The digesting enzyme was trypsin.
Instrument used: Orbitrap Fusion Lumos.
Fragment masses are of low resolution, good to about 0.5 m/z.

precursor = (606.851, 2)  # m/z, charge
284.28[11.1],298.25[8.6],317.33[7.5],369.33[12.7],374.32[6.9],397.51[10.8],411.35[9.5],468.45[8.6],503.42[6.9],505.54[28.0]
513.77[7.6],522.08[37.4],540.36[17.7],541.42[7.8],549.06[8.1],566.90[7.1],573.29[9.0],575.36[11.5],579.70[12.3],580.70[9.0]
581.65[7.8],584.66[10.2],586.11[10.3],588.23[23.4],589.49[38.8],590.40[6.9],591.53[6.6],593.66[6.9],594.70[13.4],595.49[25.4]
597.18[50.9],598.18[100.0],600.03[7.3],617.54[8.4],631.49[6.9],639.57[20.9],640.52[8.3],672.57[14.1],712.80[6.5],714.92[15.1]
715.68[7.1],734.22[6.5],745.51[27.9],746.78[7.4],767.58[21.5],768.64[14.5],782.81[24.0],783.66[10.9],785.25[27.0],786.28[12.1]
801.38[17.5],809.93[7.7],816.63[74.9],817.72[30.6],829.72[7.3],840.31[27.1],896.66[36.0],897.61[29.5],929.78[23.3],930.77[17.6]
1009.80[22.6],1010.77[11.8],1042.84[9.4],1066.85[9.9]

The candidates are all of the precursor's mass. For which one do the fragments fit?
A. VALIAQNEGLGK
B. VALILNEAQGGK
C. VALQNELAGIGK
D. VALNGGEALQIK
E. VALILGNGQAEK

A
The counts of b and y ions that match are 15 for A, 9 for B, 11 for C, 6 for D and 8 for E.

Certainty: 99%
Annotated peaks: 317.33: y3; 374.32: y4; 503.42: y5; 617.54: y6; 745.51: y7; 816.63: y8; 929.78: y9; 1042.84: y10; 522.08: y10++; 284.28: b3; 397.51: b4; 468.45: b5; 896.66: b9; 1009.80: b10; 1066.85: b11; 369.33: a4; 598.18: precursor-H2O++; 817.72: y8 isotope; 930.77: y9 isotope; 1010.77: b10 isotope